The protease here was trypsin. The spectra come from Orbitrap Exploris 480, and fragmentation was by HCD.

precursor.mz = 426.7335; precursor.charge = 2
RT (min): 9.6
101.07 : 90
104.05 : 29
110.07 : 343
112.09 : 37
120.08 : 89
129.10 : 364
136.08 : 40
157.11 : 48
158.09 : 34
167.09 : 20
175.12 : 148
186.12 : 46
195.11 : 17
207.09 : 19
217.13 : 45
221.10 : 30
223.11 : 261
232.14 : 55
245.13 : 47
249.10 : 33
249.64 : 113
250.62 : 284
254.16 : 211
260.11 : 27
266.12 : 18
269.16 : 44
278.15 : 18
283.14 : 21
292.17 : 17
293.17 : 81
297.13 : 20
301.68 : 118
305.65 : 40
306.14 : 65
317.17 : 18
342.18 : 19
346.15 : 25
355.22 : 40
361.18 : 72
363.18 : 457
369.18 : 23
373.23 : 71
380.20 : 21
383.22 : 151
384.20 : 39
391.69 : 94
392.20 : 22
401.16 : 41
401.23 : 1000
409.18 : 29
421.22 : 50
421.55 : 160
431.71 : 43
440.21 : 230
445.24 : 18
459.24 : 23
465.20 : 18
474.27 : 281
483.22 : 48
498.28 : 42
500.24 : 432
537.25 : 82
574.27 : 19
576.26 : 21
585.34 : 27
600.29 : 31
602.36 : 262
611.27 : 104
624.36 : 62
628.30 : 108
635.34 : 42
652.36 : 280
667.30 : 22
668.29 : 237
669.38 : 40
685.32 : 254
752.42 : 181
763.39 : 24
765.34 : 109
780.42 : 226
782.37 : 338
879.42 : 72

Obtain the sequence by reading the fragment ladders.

Neutral mass 851.452 Da (precursor m/z 426.7335, 2+).

Here is the y series, read from the C-terminus and starting from water plus a proton (19.018):
y1 175.12: +156.10 = R
y2 232.14: +57.02 = G
y3 361.18: +129.04 = E
y4 474.27: +113.09 = L/I
y5 602.36: +128.09 = K
End of the y ladder to MH+: 250.10 = perhaps S + Y (order unknown)

These steps get as far as [250.10]KLEGR, leaving the gaps open. Leu and Ile weigh the same, so both are written L.

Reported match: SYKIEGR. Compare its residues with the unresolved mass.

SY accounts for the 250.10 gap (calc. 250.095).
Whole peptide: calculated 851.450 Da, measured 851.452.

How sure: confident
Peak identities: 474.27 (y4+); 602.36 (y5+); 223.11 (a2+); 383.22 (y6++); 175.12 (y1+); 301.68 (y5++); 293.17 (y5-NH3++); 361.18 (y3+); 232.14 (y2+); 157.11 (y1-H2O+); 136.08 (immonium Y); 112.09 (immonium R-NH3); 158.09 (y1-NH3+); 585.34 (y5-NH3+)
Probable co-eluting peptide: RPFPPGQHGMR/3 at m/z 427.22, with 254.16 (b2+); 363.18 (y3+); 401.23 (b3+); 498.28 (b4+); 500.24 (y4+); 628.30 (y5+); 652.36 (b6+); 685.32 (y6+); 780.42 (b7+); 782.37 (y7+); 879.42 (y8+)